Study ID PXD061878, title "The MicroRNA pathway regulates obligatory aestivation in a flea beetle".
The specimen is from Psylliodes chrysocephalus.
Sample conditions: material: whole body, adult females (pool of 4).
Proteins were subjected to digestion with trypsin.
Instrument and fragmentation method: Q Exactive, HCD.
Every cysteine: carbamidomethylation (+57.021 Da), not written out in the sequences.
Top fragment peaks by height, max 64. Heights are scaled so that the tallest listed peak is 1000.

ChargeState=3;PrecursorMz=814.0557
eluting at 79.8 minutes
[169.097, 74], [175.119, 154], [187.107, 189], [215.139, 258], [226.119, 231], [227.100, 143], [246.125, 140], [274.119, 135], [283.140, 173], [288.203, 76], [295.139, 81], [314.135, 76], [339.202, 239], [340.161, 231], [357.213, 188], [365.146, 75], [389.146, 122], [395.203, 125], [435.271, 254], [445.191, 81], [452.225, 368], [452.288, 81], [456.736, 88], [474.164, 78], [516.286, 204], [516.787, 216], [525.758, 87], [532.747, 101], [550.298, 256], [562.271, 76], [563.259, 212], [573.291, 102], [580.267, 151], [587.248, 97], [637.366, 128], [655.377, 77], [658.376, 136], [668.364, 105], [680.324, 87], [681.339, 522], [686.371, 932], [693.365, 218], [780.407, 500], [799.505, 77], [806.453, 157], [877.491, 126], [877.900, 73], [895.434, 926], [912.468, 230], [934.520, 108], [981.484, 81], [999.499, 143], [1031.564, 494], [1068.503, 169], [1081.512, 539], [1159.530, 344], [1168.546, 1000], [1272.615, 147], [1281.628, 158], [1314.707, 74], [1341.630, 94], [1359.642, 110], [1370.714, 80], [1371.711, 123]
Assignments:
* 175.12 = y1
* 246.13 = CI-28 internal
* 274.12 = CI internal
* 288.20 = y2
* 314.14 = PES internal
* 339.20 = b3-18
* 357.21 = b3
* 389.15 = SWD internal
* 435.27 = y3
* 445.19 = LDSE internal
* 456.74 = b8^2+
* 474.16 = PESC internal
* 532.75 = y8-17^2+
* 550.30 = y4
* 573.29 = b5
* 580.27 = b10^2+
* 587.25 = PESCI internal
* 658.38 = a6
* 668.36 = b6-18
* 680.32 = b12^2+
* 681.34 = y5
* 686.37 = b6
* 780.41 = y6
* 877.90 = y14^2+
* 895.43 = y7
* 912.47 = b8
* 981.48 = b9-18
* 999.50 = b9
* 1081.51 = y8
* 1159.53 = b10
* 1168.55 = y9
* 1272.62 = b11
* 1281.63 = y10
* 1341.63 = b12-18
* 1359.64 = b12
Candidate: KLDSELPESCISWDVMDFLR
ID confidence: almost certain, 99%
Error: +0.1 ppm
Backbone bonds with an ion: 15 of 19
Organism: Psylliodes chrysocephalus
Precursor neutral mass: 2439.145 Da
Residues the ladder does not order: K1-D3, S4-E5, P7-E8